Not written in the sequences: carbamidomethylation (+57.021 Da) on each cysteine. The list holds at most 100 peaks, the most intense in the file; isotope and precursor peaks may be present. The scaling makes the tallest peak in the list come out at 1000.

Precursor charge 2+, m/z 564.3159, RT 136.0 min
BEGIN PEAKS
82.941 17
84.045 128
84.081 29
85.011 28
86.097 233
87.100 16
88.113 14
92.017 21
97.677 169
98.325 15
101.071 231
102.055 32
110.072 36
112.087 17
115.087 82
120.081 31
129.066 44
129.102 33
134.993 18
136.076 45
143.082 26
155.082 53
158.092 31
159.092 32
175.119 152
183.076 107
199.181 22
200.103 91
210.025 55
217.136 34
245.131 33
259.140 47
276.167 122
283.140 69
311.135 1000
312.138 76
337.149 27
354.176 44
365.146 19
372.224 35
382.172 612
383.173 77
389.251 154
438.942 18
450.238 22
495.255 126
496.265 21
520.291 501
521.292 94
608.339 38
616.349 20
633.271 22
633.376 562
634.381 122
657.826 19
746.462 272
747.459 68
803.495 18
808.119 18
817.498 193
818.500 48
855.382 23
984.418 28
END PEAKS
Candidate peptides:
#1 [Gln->pyro-Glu]-QAQALIMLTR, high, 99%
Modifications: cyclisation to pyroglutamate on the N-terminus; Formula: C49H86N14O14S; Precursor error: +0.3 ppm; Intensity explained: 85%; Bond coverage: 8 of 9; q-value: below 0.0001; Taxon: Leishmania tarentolae
Fragment matches:
a1	84.05
imm(L/I)	86.10
imm(L/I) isotope	87.10
imm(Q)	101.07
imm(R-NH3)	112.09
a2	155.08
y1-NH3	158.09
y1	175.12
b2	183.08
internal-AQ	200.10
internal-IM-CO	217.14
internal-IM	245.13
y2-NH3	259.14
y2	276.17
a3	283.14
b3	311.14
b3 isotope	312.14
a4	354.18
b4-NH3	365.15
y3-NH3	372.22
b4	382.17
b4 isotope	383.17
y3	389.25
b5	495.26
y4	520.29
y4 isotope	521.29
b6	608.34
y5-NH3	616.35
y5	633.38
y5 isotope	634.38
y6	746.46
y6 isotope	747.46
y7	817.50
y7 isotope	818.50

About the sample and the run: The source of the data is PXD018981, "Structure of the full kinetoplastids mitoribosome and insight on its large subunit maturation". Species listed for the study: Leishmania tarentolae and Trypanosoma cruzi cruzi. The proteins underwent trypsin digestion. Instrument: Q Exactive (fragmentation by HCD).